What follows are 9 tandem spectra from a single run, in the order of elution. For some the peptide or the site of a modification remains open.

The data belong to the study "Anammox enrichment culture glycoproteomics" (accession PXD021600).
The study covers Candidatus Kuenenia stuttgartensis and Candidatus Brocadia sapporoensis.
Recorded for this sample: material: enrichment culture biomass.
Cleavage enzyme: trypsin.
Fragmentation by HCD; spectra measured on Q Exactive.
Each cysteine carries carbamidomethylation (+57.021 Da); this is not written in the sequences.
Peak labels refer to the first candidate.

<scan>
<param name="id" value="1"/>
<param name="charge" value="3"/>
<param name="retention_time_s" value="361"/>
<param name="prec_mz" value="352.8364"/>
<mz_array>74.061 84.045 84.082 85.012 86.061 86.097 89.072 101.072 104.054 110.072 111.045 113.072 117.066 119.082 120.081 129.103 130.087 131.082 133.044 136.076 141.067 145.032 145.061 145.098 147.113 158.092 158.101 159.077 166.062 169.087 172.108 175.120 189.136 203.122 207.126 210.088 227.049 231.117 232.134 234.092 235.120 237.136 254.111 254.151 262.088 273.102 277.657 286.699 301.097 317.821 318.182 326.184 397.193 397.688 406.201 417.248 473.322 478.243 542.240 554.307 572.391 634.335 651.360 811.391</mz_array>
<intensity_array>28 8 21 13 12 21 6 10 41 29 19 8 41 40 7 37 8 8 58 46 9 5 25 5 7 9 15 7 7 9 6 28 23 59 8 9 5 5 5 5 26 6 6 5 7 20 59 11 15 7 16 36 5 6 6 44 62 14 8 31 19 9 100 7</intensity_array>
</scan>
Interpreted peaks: none made
Candidate sequences: not identified
Neutral mass: 1055.487 Da

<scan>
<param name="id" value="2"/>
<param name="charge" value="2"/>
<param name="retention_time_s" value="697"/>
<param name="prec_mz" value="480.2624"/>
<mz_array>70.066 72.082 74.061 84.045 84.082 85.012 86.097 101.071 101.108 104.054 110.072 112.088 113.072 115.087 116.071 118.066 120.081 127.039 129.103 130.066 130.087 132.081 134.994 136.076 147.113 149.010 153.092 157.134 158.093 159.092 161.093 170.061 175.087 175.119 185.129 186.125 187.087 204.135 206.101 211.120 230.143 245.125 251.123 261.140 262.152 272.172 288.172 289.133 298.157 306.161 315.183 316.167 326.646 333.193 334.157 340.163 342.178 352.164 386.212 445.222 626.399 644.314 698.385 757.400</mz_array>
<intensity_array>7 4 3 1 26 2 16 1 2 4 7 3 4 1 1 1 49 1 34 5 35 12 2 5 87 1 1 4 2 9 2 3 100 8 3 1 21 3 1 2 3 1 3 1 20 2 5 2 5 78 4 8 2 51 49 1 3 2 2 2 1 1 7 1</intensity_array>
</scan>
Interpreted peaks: none made
Candidate sequences: not identified
Neutral mass: 958.510 Da

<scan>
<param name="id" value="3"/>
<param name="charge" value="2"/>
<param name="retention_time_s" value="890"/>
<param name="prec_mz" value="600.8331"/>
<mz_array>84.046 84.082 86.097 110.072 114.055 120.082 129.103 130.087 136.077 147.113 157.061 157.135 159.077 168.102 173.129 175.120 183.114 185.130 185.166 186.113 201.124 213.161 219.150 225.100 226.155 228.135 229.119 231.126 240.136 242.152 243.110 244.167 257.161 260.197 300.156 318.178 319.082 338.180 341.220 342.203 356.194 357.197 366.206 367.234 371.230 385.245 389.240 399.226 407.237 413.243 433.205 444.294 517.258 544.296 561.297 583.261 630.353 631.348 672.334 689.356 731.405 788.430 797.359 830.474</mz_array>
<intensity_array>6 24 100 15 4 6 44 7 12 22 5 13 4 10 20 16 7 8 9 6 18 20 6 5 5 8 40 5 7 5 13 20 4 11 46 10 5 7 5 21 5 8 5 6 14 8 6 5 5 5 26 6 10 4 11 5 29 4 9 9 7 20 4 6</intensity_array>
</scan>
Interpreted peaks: imm(Q-NH3) 84.046, imm(K-NH3) 84.082, imm(L/I) 86.097, y_1-H2O 129.103, y_1-NH3 130.087, y_1 147.113, a_2 201.124, b_2 229.119, b_3 300.156, y_3 318.178, int(IVQ) 341.220, a_4 385.245, int(DAIV) 399.226, b_4 413.243, y_4 433.205, y_10++ 544.296, y_5 561.297, y_6-NH3 672.334, y_6 689.356, y_7 788.430
Candidate sequences:
  IDAIVQKDGNK 99%
Mass error: +0.5 ppm
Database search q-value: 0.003
Neutral mass: 1199.652 Da
Order not shown by the fragments: G9-N10

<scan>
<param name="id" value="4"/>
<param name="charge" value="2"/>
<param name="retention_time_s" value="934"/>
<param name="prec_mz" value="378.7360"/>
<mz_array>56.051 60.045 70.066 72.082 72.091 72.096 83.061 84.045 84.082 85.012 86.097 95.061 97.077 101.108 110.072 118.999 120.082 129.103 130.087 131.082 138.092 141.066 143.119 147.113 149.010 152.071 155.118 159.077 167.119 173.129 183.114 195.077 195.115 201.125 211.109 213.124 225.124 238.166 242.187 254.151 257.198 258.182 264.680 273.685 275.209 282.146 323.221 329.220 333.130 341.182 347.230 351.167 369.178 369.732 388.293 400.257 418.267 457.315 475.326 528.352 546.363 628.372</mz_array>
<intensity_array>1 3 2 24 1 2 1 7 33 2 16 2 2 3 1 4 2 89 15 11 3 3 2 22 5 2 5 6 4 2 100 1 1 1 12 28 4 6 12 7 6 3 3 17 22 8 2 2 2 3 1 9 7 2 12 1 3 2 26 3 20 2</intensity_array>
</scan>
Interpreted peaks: imm(S) 60.045, imm(V) 72.082, a_1 84.045, imm(K-NH3) 84.082, imm(L/I) 86.097, imm(K) 101.108, y_1-H2O 129.103, y_1-NH3 130.087, int(AS-CO) 131.082, int(AS-H2O) 141.066, y_1 147.113, int(AS) 159.077, int(SL-CO) 173.129, a_2 183.114, int(SL) 201.125, b_2 211.109, y_4++ 238.166, int(LK) 242.187, a_3 254.151, y_2-H2O 257.198, y_2-NH3 258.182, y_5-H2O++ 264.680, y_5++ 273.685, y_2 275.209, b_3 282.146, y_6++ 323.221, int(SLK) 329.220, a_4 341.182, b_4-H2O 351.167, b_4 369.178, precursor-H2O++ 369.732, y_3 388.293, int(ASLK) 400.257, y_4-H2O 457.315, y_4 475.326, y_5-H2O 528.352, y_5 546.363
Candidate sequences:
  [-17.0265]-QVASLKK 95%
Mass error: +4.4 ppm
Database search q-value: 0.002
Neutral mass: 755.457 Da
Order not shown by the fragments: none

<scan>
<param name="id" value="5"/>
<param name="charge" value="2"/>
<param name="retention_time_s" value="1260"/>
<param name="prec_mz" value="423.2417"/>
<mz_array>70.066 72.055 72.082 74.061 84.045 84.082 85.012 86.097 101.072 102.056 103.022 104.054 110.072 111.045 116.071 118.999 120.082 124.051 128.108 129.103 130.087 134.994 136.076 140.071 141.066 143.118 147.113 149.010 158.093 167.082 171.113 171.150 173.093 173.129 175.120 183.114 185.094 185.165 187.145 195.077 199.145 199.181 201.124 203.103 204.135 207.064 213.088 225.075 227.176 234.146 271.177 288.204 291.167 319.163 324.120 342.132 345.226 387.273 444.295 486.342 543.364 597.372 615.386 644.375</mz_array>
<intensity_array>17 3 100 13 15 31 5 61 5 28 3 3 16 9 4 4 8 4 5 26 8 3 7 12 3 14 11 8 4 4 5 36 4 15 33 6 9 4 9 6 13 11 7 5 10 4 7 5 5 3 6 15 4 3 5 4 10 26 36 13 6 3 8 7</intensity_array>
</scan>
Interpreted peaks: imm(V) 72.082, imm(T) 74.061, imm(E-H2O) 84.045, imm(L/I) 86.097, a_1 102.056, y_1-NH3 158.093, int(VV-CO) 171.150, y_1 175.120, int(VV) 199.145, a_2 203.103, b_2-H2O 213.088, y_2-NH3 271.177, y_2 288.204, b_3-H2O 342.132, y_3 387.273, y_4 486.342, y_5-H2O 597.372, y_5 615.386
Candidate sequences:
  ETEVVIR 95%
Mass error: +4.0 ppm
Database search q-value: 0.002
Neutral mass: 844.469 Da
Order not shown by the fragments: E1-T2

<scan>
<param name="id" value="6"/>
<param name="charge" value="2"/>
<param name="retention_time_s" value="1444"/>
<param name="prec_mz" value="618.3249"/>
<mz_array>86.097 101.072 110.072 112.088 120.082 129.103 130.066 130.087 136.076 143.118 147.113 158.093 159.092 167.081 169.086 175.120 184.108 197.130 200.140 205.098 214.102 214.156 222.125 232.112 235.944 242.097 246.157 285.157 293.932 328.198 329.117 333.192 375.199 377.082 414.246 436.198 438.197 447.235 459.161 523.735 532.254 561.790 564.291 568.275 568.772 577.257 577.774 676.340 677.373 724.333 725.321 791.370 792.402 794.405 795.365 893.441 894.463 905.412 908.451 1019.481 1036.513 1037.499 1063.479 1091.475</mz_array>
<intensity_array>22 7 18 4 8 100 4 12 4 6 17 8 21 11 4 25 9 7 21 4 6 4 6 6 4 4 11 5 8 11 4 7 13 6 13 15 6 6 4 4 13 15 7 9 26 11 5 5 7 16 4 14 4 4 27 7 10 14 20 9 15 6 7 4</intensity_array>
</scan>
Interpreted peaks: imm(L/I) 86.097, imm(Q) 101.072, imm(R-NH3) 112.088, imm(F) 120.082, y_1-NH3 158.093, y_1 175.120, b_2 200.140, y_2 246.157, b_3 328.198, y_3 375.199, y_5 577.257, y_6 724.333, y_7 795.365, y_8 908.451, y_9-NH3 1019.481, y_9 1036.513
Candidate sequences:
  AKQLAFSDEAR 99%
Mass error: +3.8 ppm
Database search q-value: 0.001
Neutral mass: 1234.635 Da
Order not shown by the fragments: A1-K2, S7-D8
Probable second peptide in the scan: DKRFEDNWK, 2+, precursor 619.30. Ions: y_1 147.113, y_2 333.192, y_3 447.235, b_5 676.340, b_6 791.370, b_7 905.412

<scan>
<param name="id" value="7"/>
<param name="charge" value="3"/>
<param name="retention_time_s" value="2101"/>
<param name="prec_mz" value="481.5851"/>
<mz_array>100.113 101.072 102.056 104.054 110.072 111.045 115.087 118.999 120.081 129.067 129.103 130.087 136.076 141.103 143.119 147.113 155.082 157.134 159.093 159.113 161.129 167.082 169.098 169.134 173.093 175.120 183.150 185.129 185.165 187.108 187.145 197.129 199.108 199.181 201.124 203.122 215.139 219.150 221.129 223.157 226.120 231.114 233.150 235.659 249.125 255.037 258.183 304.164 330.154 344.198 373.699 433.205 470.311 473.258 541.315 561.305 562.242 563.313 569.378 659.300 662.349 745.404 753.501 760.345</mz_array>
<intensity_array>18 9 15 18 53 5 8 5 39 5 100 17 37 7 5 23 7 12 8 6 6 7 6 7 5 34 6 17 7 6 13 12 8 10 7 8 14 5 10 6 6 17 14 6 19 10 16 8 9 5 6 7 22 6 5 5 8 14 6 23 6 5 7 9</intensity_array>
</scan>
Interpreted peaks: imm(E) 102.056, imm(M) 104.054, y_1 175.120, y_2 304.164, y_5++ 330.154, y_3 433.205, b_4 473.258, y_4 562.242, y_5 659.300, y_6 760.345
Candidate sequences:
  MKVNPLTPEEER 90%
Mass error: +6.9 ppm
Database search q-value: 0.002
Neutral mass: 1441.733 Da
Order not shown by the fragments: M1-N4, P5-L6

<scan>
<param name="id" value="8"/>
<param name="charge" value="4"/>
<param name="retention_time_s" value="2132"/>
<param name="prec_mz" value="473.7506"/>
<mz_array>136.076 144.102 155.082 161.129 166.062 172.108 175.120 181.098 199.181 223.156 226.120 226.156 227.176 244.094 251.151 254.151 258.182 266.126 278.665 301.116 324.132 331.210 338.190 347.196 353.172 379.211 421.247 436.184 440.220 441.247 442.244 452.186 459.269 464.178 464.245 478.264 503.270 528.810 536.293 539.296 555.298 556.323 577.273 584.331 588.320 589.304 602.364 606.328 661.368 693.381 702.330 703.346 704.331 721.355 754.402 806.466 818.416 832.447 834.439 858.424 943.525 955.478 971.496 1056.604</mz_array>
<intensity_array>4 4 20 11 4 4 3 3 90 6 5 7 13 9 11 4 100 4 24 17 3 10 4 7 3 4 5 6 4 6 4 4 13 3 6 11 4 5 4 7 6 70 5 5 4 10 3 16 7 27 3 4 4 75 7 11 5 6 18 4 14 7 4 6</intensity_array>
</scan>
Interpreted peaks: none made
Candidate sequences: no confident match
Neutral mass: 1890.973 Da

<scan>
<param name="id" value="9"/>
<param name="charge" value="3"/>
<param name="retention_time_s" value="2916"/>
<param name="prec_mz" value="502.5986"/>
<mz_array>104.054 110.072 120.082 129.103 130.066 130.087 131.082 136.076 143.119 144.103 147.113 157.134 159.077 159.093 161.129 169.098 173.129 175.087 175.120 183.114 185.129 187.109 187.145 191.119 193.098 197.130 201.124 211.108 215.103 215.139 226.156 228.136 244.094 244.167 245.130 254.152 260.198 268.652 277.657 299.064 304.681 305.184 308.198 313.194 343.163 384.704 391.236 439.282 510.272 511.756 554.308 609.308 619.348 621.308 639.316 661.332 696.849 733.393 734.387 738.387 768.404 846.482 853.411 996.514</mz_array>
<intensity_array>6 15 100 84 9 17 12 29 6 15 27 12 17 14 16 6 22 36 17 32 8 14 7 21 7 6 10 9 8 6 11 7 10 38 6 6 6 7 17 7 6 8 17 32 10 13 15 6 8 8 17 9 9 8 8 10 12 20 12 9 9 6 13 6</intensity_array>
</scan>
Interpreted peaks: imm(Y) 136.076, a_2 157.134, y_1 175.120, b_2 185.129, y_8++ 511.756, y_11++ 661.332, y_12++ 696.849
Candidate sequences:
  IAALDYARDENVR 60%
Neutral mass: 1504.774 Da